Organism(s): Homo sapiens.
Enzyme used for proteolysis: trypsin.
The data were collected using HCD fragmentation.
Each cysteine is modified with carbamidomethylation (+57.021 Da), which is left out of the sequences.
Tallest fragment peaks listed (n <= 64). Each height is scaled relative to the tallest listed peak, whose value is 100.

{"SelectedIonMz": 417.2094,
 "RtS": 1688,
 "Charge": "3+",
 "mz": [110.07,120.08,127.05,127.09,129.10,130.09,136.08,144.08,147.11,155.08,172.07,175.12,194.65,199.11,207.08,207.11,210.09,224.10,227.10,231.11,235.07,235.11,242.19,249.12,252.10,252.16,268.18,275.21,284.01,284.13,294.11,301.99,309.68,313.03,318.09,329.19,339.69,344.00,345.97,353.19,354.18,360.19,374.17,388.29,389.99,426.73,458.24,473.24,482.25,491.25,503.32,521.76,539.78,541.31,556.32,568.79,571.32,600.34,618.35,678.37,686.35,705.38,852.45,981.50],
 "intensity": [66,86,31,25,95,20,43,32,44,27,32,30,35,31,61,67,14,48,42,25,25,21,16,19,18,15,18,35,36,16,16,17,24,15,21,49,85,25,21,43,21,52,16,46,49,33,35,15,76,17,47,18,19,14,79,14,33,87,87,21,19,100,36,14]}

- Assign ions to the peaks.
    147.11 y1
  275.21 y2
  388.29 y3
  194.65 y3++
  503.32 y4
  252.16 y4++
  618.35 y5
  309.68 y5++
  705.38 y6
  353.19 y6++
  852.45 y7
  426.73 y7++
  981.50 y8
  491.25 y8++
  539.78 y9++
  360.19 y9+++
  172.07 b2
  129.10 y1-H2O
  130.09 y1-NH3
  600.34 y5-H2O
  482.25 y8-H2O++
  252.10 b3-NH3
  144.08 a2
  127.09 internal GP-CO
  155.08 internal GP
  199.11 internal PE-CO
  207.11 internal FS-CO
  227.10 internal PE
  235.11 internal FS
  242.19 internal IK
  284.13 internal GPE
  318.09 internal SN[+0.9840]D
  374.17 internal PEF
  120.08 immonium F

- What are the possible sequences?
  * NGPEFSN[+0.9840]DIKK 0.99